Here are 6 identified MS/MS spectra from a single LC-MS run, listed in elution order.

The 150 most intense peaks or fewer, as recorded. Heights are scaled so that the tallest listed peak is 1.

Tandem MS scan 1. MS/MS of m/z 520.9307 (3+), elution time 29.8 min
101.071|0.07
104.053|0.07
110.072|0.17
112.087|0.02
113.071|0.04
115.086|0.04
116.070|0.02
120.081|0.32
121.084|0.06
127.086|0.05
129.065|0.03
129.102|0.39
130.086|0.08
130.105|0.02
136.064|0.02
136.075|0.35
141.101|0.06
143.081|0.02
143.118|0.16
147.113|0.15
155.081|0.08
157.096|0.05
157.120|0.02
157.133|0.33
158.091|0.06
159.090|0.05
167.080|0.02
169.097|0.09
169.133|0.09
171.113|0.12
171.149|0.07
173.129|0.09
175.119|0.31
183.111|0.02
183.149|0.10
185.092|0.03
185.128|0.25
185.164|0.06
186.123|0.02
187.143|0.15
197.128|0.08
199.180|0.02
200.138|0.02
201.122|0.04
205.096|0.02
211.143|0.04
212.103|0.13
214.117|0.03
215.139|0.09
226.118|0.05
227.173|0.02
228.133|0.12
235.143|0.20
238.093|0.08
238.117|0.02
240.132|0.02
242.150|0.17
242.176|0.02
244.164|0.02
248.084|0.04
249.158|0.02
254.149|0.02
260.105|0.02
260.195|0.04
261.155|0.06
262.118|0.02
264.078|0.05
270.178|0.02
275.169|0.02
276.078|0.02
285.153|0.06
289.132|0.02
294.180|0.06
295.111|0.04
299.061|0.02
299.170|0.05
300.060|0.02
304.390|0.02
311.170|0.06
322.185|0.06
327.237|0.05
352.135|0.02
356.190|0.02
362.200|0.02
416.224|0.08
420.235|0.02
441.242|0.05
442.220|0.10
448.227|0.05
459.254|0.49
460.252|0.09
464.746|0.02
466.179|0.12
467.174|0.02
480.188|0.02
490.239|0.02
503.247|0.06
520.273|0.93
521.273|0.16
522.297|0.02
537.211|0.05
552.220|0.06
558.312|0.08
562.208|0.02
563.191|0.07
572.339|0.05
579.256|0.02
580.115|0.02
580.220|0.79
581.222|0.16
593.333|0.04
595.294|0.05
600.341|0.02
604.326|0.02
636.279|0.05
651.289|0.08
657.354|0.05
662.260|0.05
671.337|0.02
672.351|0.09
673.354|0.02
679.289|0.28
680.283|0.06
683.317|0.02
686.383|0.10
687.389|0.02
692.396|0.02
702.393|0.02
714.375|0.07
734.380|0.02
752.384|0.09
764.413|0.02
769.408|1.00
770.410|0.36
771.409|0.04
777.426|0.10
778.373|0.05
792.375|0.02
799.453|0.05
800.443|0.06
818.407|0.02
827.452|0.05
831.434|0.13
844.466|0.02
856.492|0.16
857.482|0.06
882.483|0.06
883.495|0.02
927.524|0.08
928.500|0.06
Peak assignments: imm. H at 110.072; imm. R-NH3 at 112.087; imm. F at 120.081; imm. F 13C at 121.084; y(1)-NH3+ at 158.091; y(1)+ at 175.119; b(2)+ at 238.093; b(3)+ at 295.111; internal PNV at 311.170; y(2)+ at 322.185; b(4)+ at 352.135; internal NNVI at 441.242; y(3)-NH3+ at 442.220; internal PNVH at 448.227; b(5)+ at 466.179; y(4)+ at 558.312; b(6)-H2O+ at 562.208; b(6)-NH3+ at 563.191; b(6)+ at 580.220; b(6)+ 13C at 581.222; internal PNVHF at 595.294; b(7)-NH3+ at 662.260; y(5)+ at 672.351; y(5)+ 13C at 673.354; b(7)+ at 679.289; y(6)-NH3+ at 752.384; y(6)+ at 769.408; y(6)+ 13C at 770.410; y(6)+ 13C2 at 771.409; b(8)+ at 792.375; y(7)+ at 882.483
Peptide candidates:
  (carb)-GHGGNNVIPNVHFR (highly likely)
Formula: C67H101N25O19; Monoisotopic mass: 1559.7706 Da; Intensity explained: 35%; Cleavages seen: 11 of 13; Order taken from the database: G1-H2, V11-H12

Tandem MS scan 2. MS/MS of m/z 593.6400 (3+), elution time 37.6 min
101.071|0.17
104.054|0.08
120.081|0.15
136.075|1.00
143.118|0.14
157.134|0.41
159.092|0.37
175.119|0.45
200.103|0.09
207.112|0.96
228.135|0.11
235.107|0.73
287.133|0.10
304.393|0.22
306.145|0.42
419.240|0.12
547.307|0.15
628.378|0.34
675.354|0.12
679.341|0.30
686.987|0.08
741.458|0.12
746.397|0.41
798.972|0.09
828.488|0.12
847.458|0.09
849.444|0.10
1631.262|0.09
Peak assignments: imm. Q at 101.071; imm. M at 104.054; imm. Y at 136.075; y(1)+ at 175.119; internal AQ at 200.103; a(2)+ at 207.112; internal IN at 228.135; b(2)+ at 235.107; internal NTA at 287.133; b(3)+ at 306.145; y(3)+ at 419.240; y(4)+ at 547.307; y(5)+ at 675.354; y(6)+ at 746.397; y(7)+ at 847.458
Peptide candidates:
  AYAIGINNNTAQQIMR via the M+1 peak (almost certain)
Formula: C75H124N24O24S; Monoisotopic mass: 1776.8941 Da; Intensity explained: 66%; Cleavages seen: 8 of 15; Protein: Proteasome subunit alpha type (PCOR1329_LOCUS57353, A0ABN9VFG5); Order taken from the database: A1-Y2, I4-N9, I14-M15

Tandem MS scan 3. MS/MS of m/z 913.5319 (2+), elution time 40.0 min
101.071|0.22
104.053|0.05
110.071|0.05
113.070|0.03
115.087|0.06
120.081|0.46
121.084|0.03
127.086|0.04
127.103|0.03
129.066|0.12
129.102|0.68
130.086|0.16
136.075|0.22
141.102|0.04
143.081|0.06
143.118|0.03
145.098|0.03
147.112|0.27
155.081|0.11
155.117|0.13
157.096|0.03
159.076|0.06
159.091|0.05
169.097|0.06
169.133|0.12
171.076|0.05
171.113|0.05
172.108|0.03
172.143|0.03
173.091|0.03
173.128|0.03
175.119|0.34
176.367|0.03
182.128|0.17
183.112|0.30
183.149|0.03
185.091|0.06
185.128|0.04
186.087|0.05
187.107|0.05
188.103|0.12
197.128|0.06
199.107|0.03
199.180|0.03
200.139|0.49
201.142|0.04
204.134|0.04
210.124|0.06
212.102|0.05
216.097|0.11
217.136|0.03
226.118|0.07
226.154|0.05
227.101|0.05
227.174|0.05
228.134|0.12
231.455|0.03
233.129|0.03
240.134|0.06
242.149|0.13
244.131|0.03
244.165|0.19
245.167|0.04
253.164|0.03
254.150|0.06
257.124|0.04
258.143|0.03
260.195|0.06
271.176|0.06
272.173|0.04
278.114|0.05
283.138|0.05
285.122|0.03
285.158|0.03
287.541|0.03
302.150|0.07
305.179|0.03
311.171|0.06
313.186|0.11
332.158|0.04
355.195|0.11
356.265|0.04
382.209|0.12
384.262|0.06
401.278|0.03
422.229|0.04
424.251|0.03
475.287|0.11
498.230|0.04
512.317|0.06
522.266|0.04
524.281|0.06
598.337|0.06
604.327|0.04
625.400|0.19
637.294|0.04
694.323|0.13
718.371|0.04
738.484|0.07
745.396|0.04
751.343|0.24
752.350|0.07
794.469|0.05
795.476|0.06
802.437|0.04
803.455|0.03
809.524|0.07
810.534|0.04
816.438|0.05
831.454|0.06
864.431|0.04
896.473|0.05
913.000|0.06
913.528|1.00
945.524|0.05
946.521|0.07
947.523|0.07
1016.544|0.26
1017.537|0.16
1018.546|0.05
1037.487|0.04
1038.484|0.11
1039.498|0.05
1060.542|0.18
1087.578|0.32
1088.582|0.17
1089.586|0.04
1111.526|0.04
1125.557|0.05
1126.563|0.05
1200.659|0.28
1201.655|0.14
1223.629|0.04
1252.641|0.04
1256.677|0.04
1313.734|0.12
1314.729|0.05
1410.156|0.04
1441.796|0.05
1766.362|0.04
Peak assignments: imm. Q at 101.071; y(1)-H2O+ at 129.102; y(1)-NH3+ at 130.086; y(1)+ at 147.112; a(2)+ at 172.143; b(2)-H2O+ at 182.128; b(2)-NH3+ at 183.112; b(2)+ at 200.139; b(2)+ 13C at 201.142; internal IAG at 242.149; b(3)-H2O+ at 253.164; b(3)-NH3+ at 254.150; internal AGQ at 257.124; y(2)+ at 260.195; b(3)+ at 271.176; internal ALQ at 313.186; a(4)+ at 356.265; b(4)+ at 384.262; y(4)+ at 475.287; b(5)+ at 512.317; y(5)+ at 604.327; b(6)+ at 625.400; y(6)+ at 718.371; b(7)+ at 738.484; b(8)+ at 809.524; b(8)+ 13C at 810.534; y(7)+ at 831.454; y(9)+ at 1016.544; y(10)+ at 1087.578; y(10)+ 13C at 1088.582; y(10)+ 13C2 at 1089.586; y(11)+ at 1200.659; y(11)+ 13C at 1201.655; y(12)+ at 1313.734; y(12)+ 13C at 1314.729; y(13)+ at 1441.796
Peptide candidates:
  KAALQIIAGQLNESQIK via the M+1 peak (almost certain)
Formula: C80H141N23O25; Monoisotopic mass: 1824.0469 Da; Intensity explained: 39%; Cleavages seen: 13 of 16; Protein: Calmodulin (PCOR1329_LOCUS17204, A0ABN9R383); Order taken from the database: K1-A2, G9-Q10, S14-Q15

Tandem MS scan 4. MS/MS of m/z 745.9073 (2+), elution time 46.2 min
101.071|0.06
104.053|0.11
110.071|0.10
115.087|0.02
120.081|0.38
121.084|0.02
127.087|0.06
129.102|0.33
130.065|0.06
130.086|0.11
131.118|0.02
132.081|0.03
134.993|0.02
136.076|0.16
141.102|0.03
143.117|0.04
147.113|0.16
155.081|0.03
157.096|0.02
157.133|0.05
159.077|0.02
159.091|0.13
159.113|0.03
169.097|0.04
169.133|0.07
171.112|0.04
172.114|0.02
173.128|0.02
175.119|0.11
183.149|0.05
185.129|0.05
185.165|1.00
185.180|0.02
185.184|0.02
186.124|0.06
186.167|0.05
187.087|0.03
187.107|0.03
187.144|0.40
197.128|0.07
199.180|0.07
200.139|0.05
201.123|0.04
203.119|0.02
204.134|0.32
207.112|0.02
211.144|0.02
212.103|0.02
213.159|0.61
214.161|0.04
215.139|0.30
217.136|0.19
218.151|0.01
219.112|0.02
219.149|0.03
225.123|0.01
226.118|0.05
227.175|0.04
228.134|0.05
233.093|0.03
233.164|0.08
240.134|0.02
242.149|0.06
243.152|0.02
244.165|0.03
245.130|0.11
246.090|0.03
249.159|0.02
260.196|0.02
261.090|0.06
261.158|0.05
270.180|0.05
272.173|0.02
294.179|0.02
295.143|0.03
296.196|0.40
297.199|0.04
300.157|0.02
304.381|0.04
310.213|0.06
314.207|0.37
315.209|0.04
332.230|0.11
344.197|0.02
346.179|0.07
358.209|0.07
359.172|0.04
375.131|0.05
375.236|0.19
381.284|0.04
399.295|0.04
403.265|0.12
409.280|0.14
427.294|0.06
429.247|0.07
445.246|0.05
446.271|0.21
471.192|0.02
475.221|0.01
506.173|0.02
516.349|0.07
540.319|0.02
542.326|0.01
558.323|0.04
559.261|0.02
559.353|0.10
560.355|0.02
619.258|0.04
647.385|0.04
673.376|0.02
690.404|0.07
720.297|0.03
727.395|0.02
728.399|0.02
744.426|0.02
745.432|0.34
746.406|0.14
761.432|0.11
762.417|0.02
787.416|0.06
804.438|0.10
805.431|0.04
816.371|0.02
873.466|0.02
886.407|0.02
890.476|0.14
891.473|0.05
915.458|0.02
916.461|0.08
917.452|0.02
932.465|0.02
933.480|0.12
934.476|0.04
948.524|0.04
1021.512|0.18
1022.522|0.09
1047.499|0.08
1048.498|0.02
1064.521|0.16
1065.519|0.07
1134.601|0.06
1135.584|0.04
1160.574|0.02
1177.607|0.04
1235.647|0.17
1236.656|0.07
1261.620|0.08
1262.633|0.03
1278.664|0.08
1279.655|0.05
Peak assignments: imm. M at 104.053; y(1)-H2O+ at 129.102; y(1)-NH3+ at 130.086; y(1)+ at 147.113; internal LA-CO at 157.133; internal LA at 185.129; a(2)+ at 185.165; y(2)-H2O+ at 186.124; y(2)-NH3+ at 187.107; internal IT-CO at 187.144; internal IT-H2O at 197.128; y(2)+ at 204.134; b(2)+ at 213.159; b(2)+ 13C at 214.161; internal IT at 215.139; internal LM-CO at 217.136; internal ME-CO at 233.093; internal LM at 245.130; internal NM at 246.090; internal ME at 261.090; b(3)-H2O+ at 296.196; b(3)-H2O+ 13C at 297.199; b(3)+ at 314.207; b(3)+ 13C at 315.209; internal TLM at 346.179; y(3)-NH3+ at 358.209; internal NML at 359.172; internal MEN at 375.131; y(3)+ at 375.236; a(4)+ at 399.295; b(4)-H2O+ at 409.280; b(4)+ at 427.294; y(4)-NH3+ at 429.247; y(4)+ at 446.271; internal TLME at 475.221; internal MENM at 506.173; b(5)-H2O+ at 540.319; y(5)-NH3+ at 542.326; y(5)+ at 559.353; y(5)+ 13C at 560.355; y(6)-NH3+ at 673.376; y(7)-NH3+ at 787.416; y(7)+ at 804.438; y(8)-NH3+ at 916.461; b(8)+ at 932.465; y(8)+ at 933.480; y(8)+ 13C at 934.476; y(9)-NH3+ at 1047.499; y(9)-NH3+ 13C at 1048.498; y(9)+ at 1064.521; y(9)+ 13C at 1065.519; y(10)-NH3+ at 1160.574; y(10)+ at 1177.607; y(11)-NH3+ at 1261.620; y(11)-NH3+ 13C at 1262.633; y(11)+ at 1278.664
Peptide candidates:
  VITLMENMLAK(carb)GK (highly likely)
Formula: C64H115N17O19S2; Monoisotopic mass: 1489.7997 Da; Intensity explained: 59%; Cleavages seen: 10 of 12; Protein: Uncharacterized protein (PCOR1329_LOCUS75541, A0ABN9XD13); Order taken from the database: V1-I2, N7-M8

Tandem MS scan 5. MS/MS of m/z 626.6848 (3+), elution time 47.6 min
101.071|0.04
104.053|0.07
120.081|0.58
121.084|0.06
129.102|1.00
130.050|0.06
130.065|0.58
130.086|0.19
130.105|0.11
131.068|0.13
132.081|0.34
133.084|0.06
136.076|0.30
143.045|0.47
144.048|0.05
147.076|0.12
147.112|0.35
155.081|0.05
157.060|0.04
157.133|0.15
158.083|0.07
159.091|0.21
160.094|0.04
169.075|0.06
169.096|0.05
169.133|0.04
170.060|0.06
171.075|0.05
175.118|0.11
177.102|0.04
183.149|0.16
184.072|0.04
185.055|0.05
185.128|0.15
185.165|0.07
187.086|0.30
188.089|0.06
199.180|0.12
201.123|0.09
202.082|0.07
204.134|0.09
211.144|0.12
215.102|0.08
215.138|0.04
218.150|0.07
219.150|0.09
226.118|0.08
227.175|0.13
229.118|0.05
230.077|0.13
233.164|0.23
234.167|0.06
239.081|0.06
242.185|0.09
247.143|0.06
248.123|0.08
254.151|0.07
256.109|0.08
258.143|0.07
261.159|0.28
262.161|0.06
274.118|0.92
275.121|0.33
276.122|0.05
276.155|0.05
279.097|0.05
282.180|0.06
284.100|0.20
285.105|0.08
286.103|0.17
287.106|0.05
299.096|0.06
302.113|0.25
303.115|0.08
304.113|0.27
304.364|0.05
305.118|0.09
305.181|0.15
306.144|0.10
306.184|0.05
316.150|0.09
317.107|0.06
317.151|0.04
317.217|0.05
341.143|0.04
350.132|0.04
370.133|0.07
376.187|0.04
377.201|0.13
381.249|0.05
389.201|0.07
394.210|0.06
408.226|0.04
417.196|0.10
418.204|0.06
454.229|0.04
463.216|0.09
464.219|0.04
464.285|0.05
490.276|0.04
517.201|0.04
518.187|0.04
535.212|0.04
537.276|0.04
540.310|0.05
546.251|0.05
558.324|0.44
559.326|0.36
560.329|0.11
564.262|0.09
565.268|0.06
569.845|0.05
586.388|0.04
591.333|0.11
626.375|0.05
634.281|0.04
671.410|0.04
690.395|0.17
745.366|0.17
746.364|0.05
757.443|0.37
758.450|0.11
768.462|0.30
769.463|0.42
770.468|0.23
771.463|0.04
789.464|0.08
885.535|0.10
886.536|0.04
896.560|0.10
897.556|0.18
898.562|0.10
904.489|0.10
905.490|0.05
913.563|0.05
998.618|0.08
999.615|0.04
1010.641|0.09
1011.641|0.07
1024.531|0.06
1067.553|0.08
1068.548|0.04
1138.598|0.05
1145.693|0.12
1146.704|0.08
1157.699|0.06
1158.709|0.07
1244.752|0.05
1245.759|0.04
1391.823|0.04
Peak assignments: imm. F at 120.081; imm. F 13C at 121.084; y(1)-H2O+ at 129.102; y(2)-NH3++ at 130.065; y(1)-NH3+ at 130.086; y(1)+ at 147.112; b(2)+ at 215.102; y(2)-H2O+ at 258.143; y(2)+ at 276.155; y(3)+ at 377.201; b(6)+ at 634.281; y(7)+ at 757.443; y(7)+ 13C at 758.450; y(8)+ at 885.535; y(8)+ 13C at 886.536; y(9)+ at 998.618; y(9)+ 13C at 999.615; y(10)+ at 1145.693; y(10)+ 13C at 1146.704; y(11)+ at 1244.752; y(11)+ 13C at 1245.759; y(12)+ at 1391.823
Peptide candidates:
  VN(deam)NSAFVFLKPLAVTEK (highly likely)
Formula: C88H140N20O25; Monoisotopic mass: 1877.0299 Da; Intensity explained: 23%; Cleavages seen: 10 of 16; Protein: Nucleoside-diphosphate kinase (PCOR1329_LOCUS18876, A0ABN9RCM9); Order taken from the database: V1-N2, N3-A5, P11-V14

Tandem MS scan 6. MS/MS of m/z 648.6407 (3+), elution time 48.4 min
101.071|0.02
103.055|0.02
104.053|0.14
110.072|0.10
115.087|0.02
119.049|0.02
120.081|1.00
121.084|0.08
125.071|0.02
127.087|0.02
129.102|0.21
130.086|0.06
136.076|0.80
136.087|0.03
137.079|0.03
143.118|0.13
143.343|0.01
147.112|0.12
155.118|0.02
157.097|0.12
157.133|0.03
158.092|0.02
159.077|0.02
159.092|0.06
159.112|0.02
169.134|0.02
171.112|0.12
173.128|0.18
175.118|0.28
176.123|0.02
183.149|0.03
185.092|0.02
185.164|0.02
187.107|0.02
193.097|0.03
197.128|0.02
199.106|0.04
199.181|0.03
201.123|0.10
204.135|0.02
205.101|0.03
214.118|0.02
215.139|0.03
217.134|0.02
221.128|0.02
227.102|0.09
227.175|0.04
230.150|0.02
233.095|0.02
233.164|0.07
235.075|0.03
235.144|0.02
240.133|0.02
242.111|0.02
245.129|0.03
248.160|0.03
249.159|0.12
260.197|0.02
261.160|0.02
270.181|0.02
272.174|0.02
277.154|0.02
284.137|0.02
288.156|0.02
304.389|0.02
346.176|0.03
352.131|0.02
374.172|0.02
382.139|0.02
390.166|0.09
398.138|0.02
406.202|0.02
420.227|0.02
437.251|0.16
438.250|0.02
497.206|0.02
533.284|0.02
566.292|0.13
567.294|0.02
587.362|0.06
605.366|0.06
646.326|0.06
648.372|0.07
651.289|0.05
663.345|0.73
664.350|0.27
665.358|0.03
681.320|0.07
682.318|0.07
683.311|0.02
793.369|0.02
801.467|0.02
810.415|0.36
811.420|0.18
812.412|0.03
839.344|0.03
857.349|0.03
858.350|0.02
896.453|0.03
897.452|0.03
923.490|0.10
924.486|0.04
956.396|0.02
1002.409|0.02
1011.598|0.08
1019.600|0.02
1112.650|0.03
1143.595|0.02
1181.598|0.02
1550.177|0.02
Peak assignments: imm. M at 104.053; imm. F at 120.081; imm. F 13C at 121.084; imm. Y at 136.076; imm. Y 13C at 137.079; y(1)-NH3+ at 158.092; a(2)+ at 159.112; y(1)+ at 175.118; y(1)+ 13C at 176.123; b(2)+ at 187.107; internal PE-CO at 199.106; internal TM-CO at 205.101; internal FP-CO at 217.134; internal PE at 227.102; internal TM at 233.095; internal IF-CO at 233.164; internal SM(ox) at 235.075; internal FP at 245.129; internal YI-CO at 249.159; internal IF at 261.160; internal YI at 277.154; internal MGY at 352.131; internal FPE at 374.172; internal PEY at 390.166; internal SM(ox)Y at 398.138; y(3)-NH3+ at 420.227; y(3)+ at 437.251; b(4)+ at 497.206; y(4)+ at 566.292; y(4)+ 13C at 567.294; y(5)-NH3+ at 646.326; b(6)-H2O+ at 651.289; y(5)+ at 663.345; y(5)+ 13C at 664.350; y(5)+ 13C2 at 665.358; y(6)+ at 810.415; y(6)+ 13C at 811.420; b(8)-H2O+ at 839.344; b(8)+ at 857.349; b(8)+ 13C at 858.350; y(7)+ at 923.490; y(7)+ 13C at 924.486; b(9)-H2O+ at 1002.409; y(9)+ at 1143.595
Peptide candidates:
  VSM(ox)YATMGYIFPEYVR via the M+1 peak (highly likely)
Formula: C90H131N19O25S2; Monoisotopic mass: 1941.9005 Da; Intensity explained: 66%; Cleavages seen: 10 of 15; Protein: Uncharacterized protein (PCOR1329_LOCUS16203, A0ABN9R5W7); Order taken from the database: V1-S2, M3-Y4, A5-M7, Y14-V15

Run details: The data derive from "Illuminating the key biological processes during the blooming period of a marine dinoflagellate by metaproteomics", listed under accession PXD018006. The specimen is from Prorocentrum donghaiense. Sample conditions: material: cells (field phytoplankton); setting: coastal sea, dinoflagellate bloom area; extract: tryptic peptides, high-pH reversed-phase fraction. Digested with trypsin. Instrument used: Q Exactive HF. Fragmentation used: HCD.